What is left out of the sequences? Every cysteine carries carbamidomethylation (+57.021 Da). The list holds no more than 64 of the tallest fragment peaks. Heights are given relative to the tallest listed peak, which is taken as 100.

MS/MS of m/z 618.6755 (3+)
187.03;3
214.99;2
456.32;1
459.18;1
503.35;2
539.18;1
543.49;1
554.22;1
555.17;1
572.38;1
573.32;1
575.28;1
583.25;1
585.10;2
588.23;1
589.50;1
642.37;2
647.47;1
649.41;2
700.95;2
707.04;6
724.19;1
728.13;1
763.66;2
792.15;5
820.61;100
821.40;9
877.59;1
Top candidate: TLGGLDLVDAEKWPIAR (confidence 99%)
Molecular formula: C84H136N22O25
Share of listed intensity explained: 76%
Cleavages seen: 5 of 16
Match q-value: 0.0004
Species: Trypanosoma cruzi
Residues the ladder does not order: D6-R17
Fragment ions: 187.03 (a2) | 585.10 (y16^3+) | 707.04 (y12^2+) | 763.66 (y13^2+) | 792.15 (y14^2+) | 820.61 (y15^2+)

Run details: Sample source (organism): Trypanosoma cruzi Dm28c. Digestion enzyme: trypsin. MS/MS acquired on LTQ Orbitrap XL ETD. The fragment scans are low resolution (about ±0.5 m/z).